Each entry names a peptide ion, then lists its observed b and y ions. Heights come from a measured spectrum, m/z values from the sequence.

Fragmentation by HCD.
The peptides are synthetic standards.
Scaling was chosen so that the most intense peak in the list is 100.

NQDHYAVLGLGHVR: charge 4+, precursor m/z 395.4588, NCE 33
175.119 20 y1
206.127 18 y3^2
234.638 27 y4^2
243.109 2 b2
251.157 3 y7^3
274.187 18 y2
291.180 19 y5^2
319.690 55 y6^2
329.633 1 b5^2
358.136 1 b3
376.232 35 y7^2
407.900 1 y11^3
411.246 16 y3
425.767 3 y8^2
446.242 1 y12^3
461.285 1 y9^2
468.268 100 y4
471.227 2 b8^2
495.195 3 b4
542.817 1 y10^2
581.352 19 y5
638.373 80 y6
658.258 1 b5
729.295 2 b6
751.457 16 y7
828.363 1 b7
850.526 2 y8
921.563 1 y9

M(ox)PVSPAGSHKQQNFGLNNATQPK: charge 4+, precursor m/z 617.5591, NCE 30
147.113 16 y1
244.166 77 y2
245.095 15 b2
344.164 35 b3
372.224 9 y3
431.196 23 b4
473.272 56 y4
528.249 15 b5
528.253 15 b15^3
544.309 40 y5
545.288 18 y10^2
565.947 25 b16^3
599.286 27 b6
658.352 67 y6
689.830 17 b13^2
708.691 17 y20^3
763.364 12 b14^2
772.395 100 y7
791.875 18 b15^2
848.417 13 b16^2
885.479 13 y8
942.500 44 y9

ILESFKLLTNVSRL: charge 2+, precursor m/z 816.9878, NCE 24
132.102 3 y1
227.175 26 b2
288.203 9 y2
356.218 15 b3
375.235 22 y3
443.250 12 b4
474.303 9 y4
588.346 25 y5
590.318 22 b5
595.866 5 y10^2
639.382 58 y11^2
673.390 5 b12^2
689.394 60 y6
703.904 82 y12^2
718.413 23 b6
751.440 100 b13^2
760.446 83 y13^2
802.478 79 y7
831.497 51 b7
915.562 79 y8
944.582 33 b8
1043.657 38 y9
1045.629 10 b9
1190.726 17 y10
1277.758 15 y11
1345.773 5 b12
1406.800 16 y12

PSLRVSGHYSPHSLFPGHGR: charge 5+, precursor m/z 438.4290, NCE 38
175.119 41 y1
185.103 21 y3^2
232.140 35 y2
262.140 44 y5^2
369.199 39 y3
394.540 6 b11^3
417.733 23 b8^2
426.221 53 y4
440.227 9 b12^3
469.237 12 b13^3
499.264 6 b9^2
523.274 100 y5
542.780 35 b10^2
591.307 7 b11^2
670.342 18 y6
697.399 17 b7
703.352 8 b13^2
783.426 7 y7
834.458 10 b8
870.458 13 y8
1084.553 6 b10

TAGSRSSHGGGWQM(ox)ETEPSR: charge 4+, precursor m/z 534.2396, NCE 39
173.092 16 b2
175.119 24 y1
180.106 6 y3^2
230.114 1 b3
262.151 8 y2
324.159 2 b7^2
359.204 100 y3
381.176 2 b12^3
392.688 9 b8^2
421.199 9 b9^2
423.862 1 b13^3
449.710 14 b10^2
472.874 1 b14^3
473.247 3 b5
478.221 36 b11^2
488.246 28 y4
560.279 2 b6
571.260 31 b12^2
589.294 63 y5
635.290 38 b13^2
647.311 11 b7
708.807 3 b14^2
718.337 29 y6
773.329 2 b15^2
784.370 18 b8
841.391 4 b9
865.372 4 y7
898.413 3 b10
955.434 9 b11
1141.513 5 b12
1269.572 1 b13

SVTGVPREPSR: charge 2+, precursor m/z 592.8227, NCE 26
175.119 34 y1
187.108 12 b2
345.177 8 b4
359.204 100 y3
371.204 8 y6^2
444.245 9 b5
741.400 10 y6
826.442 79 b8
1010.527 27 b10

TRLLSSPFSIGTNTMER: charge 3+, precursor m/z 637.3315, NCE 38
175.119 39 y1
186.124 2 b3^2
304.162 9 y2
371.240 2 b3
378.224 2 b7^2
435.202 9 y3
484.324 13 b4
571.356 4 b5
650.293 17 y5
658.388 77 b6
751.340 24 y6
808.362 100 y7
902.509 17 b8
921.446 16 y8
989.541 24 b9
1008.478 24 y9